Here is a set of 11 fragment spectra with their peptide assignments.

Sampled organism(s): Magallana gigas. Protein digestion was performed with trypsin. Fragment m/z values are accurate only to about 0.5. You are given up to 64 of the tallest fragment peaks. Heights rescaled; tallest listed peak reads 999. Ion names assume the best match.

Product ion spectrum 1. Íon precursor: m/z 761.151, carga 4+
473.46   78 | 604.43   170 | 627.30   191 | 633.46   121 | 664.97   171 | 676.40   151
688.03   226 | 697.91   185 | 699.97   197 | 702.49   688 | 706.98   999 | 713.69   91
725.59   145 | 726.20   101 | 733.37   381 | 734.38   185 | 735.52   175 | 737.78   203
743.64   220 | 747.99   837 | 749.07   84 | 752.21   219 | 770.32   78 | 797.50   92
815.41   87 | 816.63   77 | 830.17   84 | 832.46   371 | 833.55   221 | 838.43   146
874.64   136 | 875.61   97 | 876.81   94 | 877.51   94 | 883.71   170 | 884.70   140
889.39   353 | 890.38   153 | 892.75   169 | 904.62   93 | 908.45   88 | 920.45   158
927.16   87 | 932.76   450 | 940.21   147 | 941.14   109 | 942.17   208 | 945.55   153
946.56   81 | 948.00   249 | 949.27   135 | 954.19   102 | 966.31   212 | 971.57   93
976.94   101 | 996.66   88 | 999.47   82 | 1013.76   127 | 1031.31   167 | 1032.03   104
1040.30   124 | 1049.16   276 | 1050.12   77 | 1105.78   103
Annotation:
604.43  y(5)+
733.37  y(6)+ +E
832.46  y(7)+ +V
945.55  y(8)+ +I
892.75  b(17)++
949.27  b(18)++ +I
1013.76  b(19)++ +E
1049.16  b(20)++ +A
1105.78  b(21)++ +I
734.38  y(6)+ isotope
833.55  y(7)+ isotope
946.56  y(8)+ isotope
Ranked matches:
#1 ISTATSPITC[Carbamidomethyl]VSHTDLVIEAIVENLETK 90%
Chemical formula: C131H221N33O47S
Matched intensity: 20%
Backbone bonds with an ion: 7 of 27
Measured neutral mass: 3040.575 Da

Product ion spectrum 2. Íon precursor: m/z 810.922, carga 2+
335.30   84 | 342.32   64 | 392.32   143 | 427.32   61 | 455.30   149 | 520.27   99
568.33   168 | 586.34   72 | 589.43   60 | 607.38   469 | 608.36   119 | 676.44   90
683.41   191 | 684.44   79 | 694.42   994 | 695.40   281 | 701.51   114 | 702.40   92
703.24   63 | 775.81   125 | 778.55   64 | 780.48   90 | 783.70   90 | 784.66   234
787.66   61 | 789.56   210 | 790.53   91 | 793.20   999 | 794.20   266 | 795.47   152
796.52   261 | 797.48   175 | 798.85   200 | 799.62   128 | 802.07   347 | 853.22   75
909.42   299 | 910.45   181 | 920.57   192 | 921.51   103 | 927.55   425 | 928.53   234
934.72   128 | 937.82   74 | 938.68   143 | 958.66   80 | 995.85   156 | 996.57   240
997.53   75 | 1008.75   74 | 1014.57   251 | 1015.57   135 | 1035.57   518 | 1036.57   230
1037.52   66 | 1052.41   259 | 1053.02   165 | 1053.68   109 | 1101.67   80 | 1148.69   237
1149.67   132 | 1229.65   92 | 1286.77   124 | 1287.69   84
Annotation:
335.30  y(3)+ +STK
392.32  y(4)+ +G
520.27  y(5)+ +Q
607.38  y(6)+ +S
694.42  y(7)+ +S
920.57  y(9)+ +LL
1035.57  y(10)+ +D
1148.69  y(11)+ +L
586.34  b(5)+
701.51  b(6)+ +D
927.55  b(8)+ +LL
1014.57  b(9)+ +S
1101.67  b(10)+ +S
1229.65  b(11)+ +Q
1286.77  b(12)+ +G
589.43  y(6)-H2O+
342.32  b(3)-H2O+
455.30  b(4)-H2O+
568.33  b(5)-H2O+
683.41  b(6)-H2O+
796.52  b(7)-H2O+
996.57  b(9)-H2O+
802.07  p-H2O++
608.36  y(6)+ isotope
684.44  b(6)-H2O+ isotope
695.40  y(7)+ isotope
921.51  y(9)+ isotope
928.53  b(8)+ isotope
997.53  b(9)-H2O+ isotope
1015.57  b(9)+ isotope
1036.57  y(10)+ isotope
1149.67  y(11)+ isotope
1287.69  b(12)+ isotope
Ranked matches:
#1 EETLLDLLSSQGSTK 99%
Chemical formula: C68H117N17O28
Matched intensity: 58%
Backbone bonds with an ion: 8 of 14
Measured neutral mass: 1619.829 Da

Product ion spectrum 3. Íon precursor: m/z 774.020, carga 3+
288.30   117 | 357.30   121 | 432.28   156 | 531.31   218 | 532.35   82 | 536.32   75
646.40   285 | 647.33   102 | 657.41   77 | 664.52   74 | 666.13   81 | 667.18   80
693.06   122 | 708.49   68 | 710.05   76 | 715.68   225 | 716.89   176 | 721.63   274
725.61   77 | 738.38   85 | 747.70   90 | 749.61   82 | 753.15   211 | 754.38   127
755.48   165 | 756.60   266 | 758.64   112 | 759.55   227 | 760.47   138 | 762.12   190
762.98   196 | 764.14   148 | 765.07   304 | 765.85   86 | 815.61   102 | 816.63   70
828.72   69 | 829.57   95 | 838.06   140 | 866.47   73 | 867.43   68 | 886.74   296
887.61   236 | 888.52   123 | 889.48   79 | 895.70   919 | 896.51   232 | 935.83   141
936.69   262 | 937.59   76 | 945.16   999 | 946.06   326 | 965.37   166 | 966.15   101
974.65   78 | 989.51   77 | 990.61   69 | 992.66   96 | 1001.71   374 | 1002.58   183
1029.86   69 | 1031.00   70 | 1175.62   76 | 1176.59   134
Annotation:
288.30  y(2)+ +LR
646.40  y(6)+
759.55  y(7)+ +I
888.52  y(8)+ +E
989.51  y(9)+ +T
664.52  y(12)++ +HSN
693.06  y(13)++ +G
758.64  y(14)++ +M
815.61  y(15)++ +N
1001.71  y(18)++ +IVC[Carbamidomethyl]
721.63  y(19)+++ +C[Carbamidomethyl]
838.06  b(15)++
357.30  y(3)-H2O+
992.66  y(18)-H2O++
657.41  b(12)-H2O++
432.28  y(4)+ or b(4)+
531.31  b(5)+ or y(5)+
895.70  y(16)++ or b(16)++
945.16  y(17)++ or b(17)++
647.33  y(6)+ isotope
760.47  y(7)+ isotope
889.48  y(8)+ isotope
Ranked matches:
#1 TGC[Carbamidomethyl]IVC[Carbamidomethyl]NMGHSNTEIDVGSLR 99%
Chemical formula: C92H154N30O34S3
Matched intensity: 46%
Backbone bonds with an ion: 11 of 20
Measured neutral mass: 2319.038 Da

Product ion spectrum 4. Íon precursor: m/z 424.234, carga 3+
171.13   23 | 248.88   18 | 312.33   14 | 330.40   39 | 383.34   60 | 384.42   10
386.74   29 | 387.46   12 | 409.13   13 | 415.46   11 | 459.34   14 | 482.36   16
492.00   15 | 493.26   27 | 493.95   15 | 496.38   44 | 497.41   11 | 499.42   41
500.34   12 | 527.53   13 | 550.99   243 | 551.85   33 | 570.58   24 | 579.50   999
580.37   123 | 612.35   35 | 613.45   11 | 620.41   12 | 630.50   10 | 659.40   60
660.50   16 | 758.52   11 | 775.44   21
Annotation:
383.34  y(3)+ +AHR
496.38  y(4)+ +L
659.40  y(5)+ +Y
330.40  y(5)++
493.26  y(8)++ +NVL
550.99  y(9)++ +D
579.50  y(10)++ +G
171.13  b(2)+ +IG
499.42  b(5)+ +DNV
612.35  b(6)+ +L
775.44  b(7)+ +Y
570.58  y(10)-H2O++
384.42  y(3)+ isotope
497.41  y(4)+ isotope
500.34  b(5)+ isotope
613.45  b(6)+ isotope
660.50  y(5)+ isotope
Ranked matches:
#1 IGDNVLYLAHR 99%
Chemical formula: C57H91N17O16
Matched intensity: 82%
Backbone bonds with an ion: 7 of 10
Measured neutral mass: 1269.680 Da

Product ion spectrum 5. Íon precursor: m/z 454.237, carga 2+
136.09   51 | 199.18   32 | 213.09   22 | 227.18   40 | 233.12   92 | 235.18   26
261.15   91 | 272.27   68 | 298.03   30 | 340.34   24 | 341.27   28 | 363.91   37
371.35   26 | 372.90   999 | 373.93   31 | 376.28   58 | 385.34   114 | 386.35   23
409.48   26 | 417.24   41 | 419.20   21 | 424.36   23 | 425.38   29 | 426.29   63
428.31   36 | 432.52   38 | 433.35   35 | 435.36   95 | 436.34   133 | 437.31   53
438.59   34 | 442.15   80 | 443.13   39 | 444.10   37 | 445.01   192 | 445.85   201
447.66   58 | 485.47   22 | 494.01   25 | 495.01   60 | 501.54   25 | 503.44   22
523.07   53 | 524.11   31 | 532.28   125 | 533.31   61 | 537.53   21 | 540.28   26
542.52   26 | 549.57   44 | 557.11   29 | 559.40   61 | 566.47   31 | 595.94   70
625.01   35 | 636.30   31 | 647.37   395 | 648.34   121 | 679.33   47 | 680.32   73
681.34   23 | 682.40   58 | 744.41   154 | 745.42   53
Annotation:
272.27  y(2)+ +PR
385.34  y(3)+ +L
532.28  y(4)+ +F
647.37  y(5)+ +D
744.41  y(6)+ +P
372.90  y(6)++
261.15  b(2)+ +YP
376.28  b(3)+ +D
636.30  b(5)+ +FL
233.12  a(2)+
445.01  p-H2O++
386.35  y(3)+ isotope
648.34  y(5)+ isotope
745.42  y(6)+ isotope
Ranked matches:
#1 YPDFLPR 99%
Chemical formula: C44H62N10O11
Matched intensity: 53%
Backbone bonds with an ion: 5 of 6
Measured neutral mass: 906.459 Da

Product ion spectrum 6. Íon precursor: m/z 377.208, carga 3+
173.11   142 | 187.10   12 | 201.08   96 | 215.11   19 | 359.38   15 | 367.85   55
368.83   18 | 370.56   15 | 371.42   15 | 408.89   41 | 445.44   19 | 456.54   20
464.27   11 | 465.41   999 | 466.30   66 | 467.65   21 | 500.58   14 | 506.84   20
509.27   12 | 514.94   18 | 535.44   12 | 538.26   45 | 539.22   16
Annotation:
408.89  y(7)++
465.41  y(8)++ +I
201.08  b(2)+ +TV
173.11  a(2)+ or y(3)++
Ranked matches:
#1 TVINGHYIGR 90%
Chemical formula: C50H80N16O14
Matched intensity: 75%
Backbone bonds with an ion: 2 of 9
Measured neutral mass: 1128.602 Da

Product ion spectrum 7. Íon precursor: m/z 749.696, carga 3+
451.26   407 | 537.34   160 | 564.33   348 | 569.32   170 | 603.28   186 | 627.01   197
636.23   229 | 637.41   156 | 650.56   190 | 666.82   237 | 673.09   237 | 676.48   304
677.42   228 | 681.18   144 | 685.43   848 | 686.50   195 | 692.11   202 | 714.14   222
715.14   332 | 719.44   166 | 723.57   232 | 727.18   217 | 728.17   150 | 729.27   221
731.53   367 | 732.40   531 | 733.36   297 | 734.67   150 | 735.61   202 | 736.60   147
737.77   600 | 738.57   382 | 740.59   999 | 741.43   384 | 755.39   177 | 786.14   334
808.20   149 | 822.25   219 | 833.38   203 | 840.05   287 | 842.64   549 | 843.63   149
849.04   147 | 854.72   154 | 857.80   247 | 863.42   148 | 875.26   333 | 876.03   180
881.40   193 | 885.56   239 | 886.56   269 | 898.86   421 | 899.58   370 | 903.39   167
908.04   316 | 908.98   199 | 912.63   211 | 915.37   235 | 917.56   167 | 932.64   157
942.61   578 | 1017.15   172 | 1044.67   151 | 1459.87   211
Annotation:
451.26  y(4)+
564.33  y(5)+ +L
666.82  y(12)++
840.05  y(14)++ +WC[Carbamidomethyl]
875.26  y(15)++ +A
569.32  b(6)+
755.39  b(7)+ +W
915.37  b(8)+ +C[Carbamidomethyl]
729.27  b(13)++
786.14  b(14)++ +L
842.64  b(15)++ +L
898.86  b(16)++ +L
942.61  b(17)++ +S
833.38  b(15)-H2O++
Ranked matches:
#1 GVLDIAWC[Carbamidomethyl]PQDSDLLLSC[Carbamidomethyl]GK 90%
Chemical formula: C97H155N25O32S2
Matched intensity: 26%
Backbone bonds with an ion: 9 of 19
Measured neutral mass: 2246.066 Da

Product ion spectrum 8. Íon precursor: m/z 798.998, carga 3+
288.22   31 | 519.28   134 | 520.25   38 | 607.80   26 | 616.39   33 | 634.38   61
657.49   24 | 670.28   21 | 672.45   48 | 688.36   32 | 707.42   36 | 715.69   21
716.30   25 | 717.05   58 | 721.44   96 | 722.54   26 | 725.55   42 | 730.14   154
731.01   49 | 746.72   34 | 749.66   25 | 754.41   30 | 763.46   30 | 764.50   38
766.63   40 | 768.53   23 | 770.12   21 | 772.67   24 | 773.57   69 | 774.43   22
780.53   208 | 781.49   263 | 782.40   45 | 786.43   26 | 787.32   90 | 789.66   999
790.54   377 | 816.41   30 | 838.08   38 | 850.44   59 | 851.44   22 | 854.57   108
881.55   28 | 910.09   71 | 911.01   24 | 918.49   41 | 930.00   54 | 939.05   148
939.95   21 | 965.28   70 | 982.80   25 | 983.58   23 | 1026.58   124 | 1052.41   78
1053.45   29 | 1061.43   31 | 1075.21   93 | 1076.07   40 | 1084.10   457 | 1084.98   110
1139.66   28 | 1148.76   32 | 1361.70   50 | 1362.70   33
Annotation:
519.28  y(5)+
634.38  y(6)+ +D
721.44  y(7)+ +S
850.44  y(8)+ +E
965.28  y(9)+ +D
1052.41  y(10)+ +S
854.57  y(16)++
918.49  y(17)++ +Q
1026.58  y(19)++ +SE
1084.10  y(20)++ +D
1148.76  y(21)++ +E
688.36  b(6)+
816.41  b(7)+ +K
607.80  b(11)++
672.45  b(12)++ +E
773.57  b(14)++ +SD
838.08  b(15)++ +E
881.55  b(16)++ +S
939.05  b(17)++ +D
616.39  y(6)-H2O+
781.49  y(15)-H2O++
670.28  b(6)-H2O+
520.25  y(5)+ isotope
722.54  y(7)+ isotope
851.44  y(8)+ isotope
1053.45  y(10)+ isotope
Ranked matches:
#1 VEDSEQKPEGDESDESDPSSTK 99%
Chemical formula: C94H147N25O48
Matched intensity: 41%
Backbone bonds with an ion: 13 of 21
Measured neutral mass: 2393.972 Da

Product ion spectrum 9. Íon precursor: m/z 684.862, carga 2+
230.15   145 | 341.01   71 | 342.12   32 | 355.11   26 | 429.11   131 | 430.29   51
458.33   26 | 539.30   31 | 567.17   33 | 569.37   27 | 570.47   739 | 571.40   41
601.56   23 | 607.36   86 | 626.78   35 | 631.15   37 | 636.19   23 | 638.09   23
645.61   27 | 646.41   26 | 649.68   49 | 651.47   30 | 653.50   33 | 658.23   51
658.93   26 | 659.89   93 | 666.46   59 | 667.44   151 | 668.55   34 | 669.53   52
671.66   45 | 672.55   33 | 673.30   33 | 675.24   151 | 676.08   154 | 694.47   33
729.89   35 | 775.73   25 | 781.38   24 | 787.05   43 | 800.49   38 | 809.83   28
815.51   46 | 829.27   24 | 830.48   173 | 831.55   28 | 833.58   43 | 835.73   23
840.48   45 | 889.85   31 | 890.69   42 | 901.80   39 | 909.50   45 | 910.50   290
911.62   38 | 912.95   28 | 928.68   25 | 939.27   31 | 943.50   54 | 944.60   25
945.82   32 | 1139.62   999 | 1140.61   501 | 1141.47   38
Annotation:
569.37  y(5)+
830.48  y(7)+ +NF
943.50  y(8)+ +L
1139.62  y(10)+ +PV
570.47  y(10)++
230.15  b(2)+ +TQ
539.30  b(5)+ +PVL
653.50  b(6)+ +N
800.49  b(7)+ +F
676.08  p-H2O++
831.55  y(7)+ isotope
944.60  y(8)+ isotope
1140.61  y(10)+ isotope
Ranked matches:
#1 TQPVLNFFSSTK 90%
Chemical formula: C63H97N15O19
Matched intensity: 54%
Backbone bonds with an ion: 5 of 11
Measured neutral mass: 1367.709 Da

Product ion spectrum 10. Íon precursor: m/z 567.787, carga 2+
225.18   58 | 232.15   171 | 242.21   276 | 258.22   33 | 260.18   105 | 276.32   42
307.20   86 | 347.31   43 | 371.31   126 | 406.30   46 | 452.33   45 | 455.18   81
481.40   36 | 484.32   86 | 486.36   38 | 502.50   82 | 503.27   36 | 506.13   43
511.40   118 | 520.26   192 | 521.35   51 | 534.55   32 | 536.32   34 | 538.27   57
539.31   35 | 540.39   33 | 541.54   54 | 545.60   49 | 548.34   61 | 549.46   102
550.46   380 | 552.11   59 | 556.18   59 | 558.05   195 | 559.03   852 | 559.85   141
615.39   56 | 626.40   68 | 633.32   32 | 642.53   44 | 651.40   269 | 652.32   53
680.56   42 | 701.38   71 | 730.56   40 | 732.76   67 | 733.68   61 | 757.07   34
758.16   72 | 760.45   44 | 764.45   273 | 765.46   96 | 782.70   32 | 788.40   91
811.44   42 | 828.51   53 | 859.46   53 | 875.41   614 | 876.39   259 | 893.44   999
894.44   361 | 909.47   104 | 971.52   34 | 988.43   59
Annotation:
307.20  y(2)+ +C[Carbamidomethyl]K
406.30  y(3)+ +V
520.26  y(4)+ +N
651.40  y(5)+ +M
764.45  y(6)+ +L
893.44  y(7)+ +E
511.40  y(8)++ +Q
242.21  b(2)+ +LQ
371.31  b(3)+ +E
484.32  b(4)+ +L
615.39  b(5)+ +M
828.51  b(7)+ +NV
988.43  b(8)+ +C[Carbamidomethyl]
633.32  y(5)-H2O+
875.41  y(7)-H2O+
502.50  y(8)-H2O++
225.18  b(2)-NH3+
811.44  b(7)-NH3+
971.52  b(8)-NH3+
701.38  a(6)+
559.03  p-H2O++
521.35  y(4)+ isotope
652.32  y(5)+ isotope
765.46  y(6)+ isotope
876.39  y(7)-H2O+ isotope
894.44  y(7)+ isotope
Ranked matches:
#1 LQELMNVC[Carbamidomethyl]K 99%
Chemical formula: C47H83N13O15S2
Matched intensity: 66%
Backbone bonds with an ion: 8 of 8
Measured neutral mass: 1133.559 Da

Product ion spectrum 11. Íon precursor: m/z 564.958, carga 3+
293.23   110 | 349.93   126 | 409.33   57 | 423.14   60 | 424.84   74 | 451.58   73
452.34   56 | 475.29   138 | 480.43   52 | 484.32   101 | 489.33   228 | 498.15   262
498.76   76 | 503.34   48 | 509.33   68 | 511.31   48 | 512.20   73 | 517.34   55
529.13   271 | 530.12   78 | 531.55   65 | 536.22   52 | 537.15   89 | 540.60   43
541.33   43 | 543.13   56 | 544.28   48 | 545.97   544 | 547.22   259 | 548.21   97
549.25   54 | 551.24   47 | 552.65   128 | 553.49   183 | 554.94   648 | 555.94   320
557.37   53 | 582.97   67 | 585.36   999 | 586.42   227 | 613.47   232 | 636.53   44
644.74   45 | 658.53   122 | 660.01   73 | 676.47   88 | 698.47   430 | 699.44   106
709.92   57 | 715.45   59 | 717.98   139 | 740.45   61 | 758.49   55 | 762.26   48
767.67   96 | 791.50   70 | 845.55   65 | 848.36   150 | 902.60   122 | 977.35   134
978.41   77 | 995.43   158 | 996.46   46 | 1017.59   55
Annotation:
585.36  y(5)+
293.23  y(5)++
698.47  y(6)+ +I
349.93  y(6)++
845.55  y(7)+ +F
902.60  y(8)+ +G
1017.59  y(9)+ +D
509.33  y(9)++
582.97  y(10)++ +F
529.13  b(6)+
848.36  b(9)+ +FDG
424.84  b(9)++
995.43  b(10)+ +F
498.15  b(10)++
554.94  b(11)++ +I
511.31  b(6)-H2O+
512.20  b(6)-NH3+
489.33  b(10)-H2O++
545.97  b(11)-H2O++
530.12  b(6)+ isotope
586.42  y(5)+ isotope
699.44  y(6)+ isotope
996.46  b(10)+ isotope
Ranked matches:
#1 QGGSAQFDGFIPDLLK 90%
Chemical formula: C77H117N19O24
Matched intensity: 58%
Backbone bonds with an ion: 6 of 15
Measured neutral mass: 1691.852 Da